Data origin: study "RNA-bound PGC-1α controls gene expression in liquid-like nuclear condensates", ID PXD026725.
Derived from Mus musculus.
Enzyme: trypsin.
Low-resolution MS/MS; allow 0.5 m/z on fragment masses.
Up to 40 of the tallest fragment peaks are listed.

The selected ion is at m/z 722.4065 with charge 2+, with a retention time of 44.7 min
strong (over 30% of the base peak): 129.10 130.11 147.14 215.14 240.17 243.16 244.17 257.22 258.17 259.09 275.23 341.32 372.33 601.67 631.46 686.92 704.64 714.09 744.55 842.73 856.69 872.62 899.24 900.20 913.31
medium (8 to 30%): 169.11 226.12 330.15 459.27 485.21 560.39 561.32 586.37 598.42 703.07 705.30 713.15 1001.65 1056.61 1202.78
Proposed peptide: ELKEIAEDKIQK
Reliability: strong
Cleavages seen: 5 of 11
Protein match: Transforming acidic coiled-coil-containing protein 3 (Tacc3, Q9JJ11)
Species: Mus musculus
Fragment assignments:
147.14: y1
275.23: y2
631.46: y5
601.67: y10^2
243.16: b2
1056.61: b9
129.10: y1-H2O
257.22: y2-H2O
226.12: b2-NH3
215.14: a2
713.15: precursor-H2O^2